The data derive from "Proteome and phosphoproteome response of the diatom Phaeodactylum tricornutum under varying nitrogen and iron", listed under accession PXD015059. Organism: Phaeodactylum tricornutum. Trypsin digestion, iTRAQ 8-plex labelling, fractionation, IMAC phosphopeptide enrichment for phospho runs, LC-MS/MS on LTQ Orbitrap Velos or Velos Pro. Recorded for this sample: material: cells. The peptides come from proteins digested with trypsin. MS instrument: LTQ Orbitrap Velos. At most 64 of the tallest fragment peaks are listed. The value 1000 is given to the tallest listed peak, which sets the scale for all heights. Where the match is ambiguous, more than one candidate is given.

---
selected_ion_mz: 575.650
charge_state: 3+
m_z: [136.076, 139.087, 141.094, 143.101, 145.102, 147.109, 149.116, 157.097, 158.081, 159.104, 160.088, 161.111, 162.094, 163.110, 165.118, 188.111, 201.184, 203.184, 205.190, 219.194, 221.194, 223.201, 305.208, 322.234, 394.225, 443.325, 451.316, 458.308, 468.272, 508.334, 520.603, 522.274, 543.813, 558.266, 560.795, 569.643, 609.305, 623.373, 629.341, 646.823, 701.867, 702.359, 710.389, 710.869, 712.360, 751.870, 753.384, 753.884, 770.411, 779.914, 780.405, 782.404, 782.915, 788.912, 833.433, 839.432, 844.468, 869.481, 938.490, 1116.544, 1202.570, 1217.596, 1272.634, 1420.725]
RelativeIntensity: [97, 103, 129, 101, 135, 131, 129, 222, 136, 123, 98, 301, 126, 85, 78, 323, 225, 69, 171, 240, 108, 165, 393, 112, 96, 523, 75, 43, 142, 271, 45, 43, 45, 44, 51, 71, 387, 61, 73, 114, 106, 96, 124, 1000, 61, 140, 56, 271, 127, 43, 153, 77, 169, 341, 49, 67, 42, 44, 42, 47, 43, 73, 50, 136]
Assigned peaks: 451.316 (y1), 508.334 (y2), 623.373 (y3), 710.389 (y4), 839.432 (y5), 938.490 (y6), 629.341 (y8++), 468.272 (b1), 394.225 (b3++), 1217.596 (b7), 609.305 (b7++), 770.411 (b3-NH3), 869.481 (b4-NH3), 569.643 (p-H2O+++), 136.076 (imm. Y), 305.208 (tag ion)
Plausible peptides:
1. [+304.2054]-YYRVESDGK[+304.2054] - confident
Mods: an iTRAQ 8-plex tag on the N-terminus and an iTRAQ 8-plex tag on K9
Elemental formula: C63[13C]14H121N19[15N]2O23
Monoisotopic mass: 1723.9355 Da
Intensity explained: 23%
Backbone bonds with an ion: 7 of 8
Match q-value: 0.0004
Observed mass: 1723.928 Da
Residues whose order the peaks leave open: Y2-R3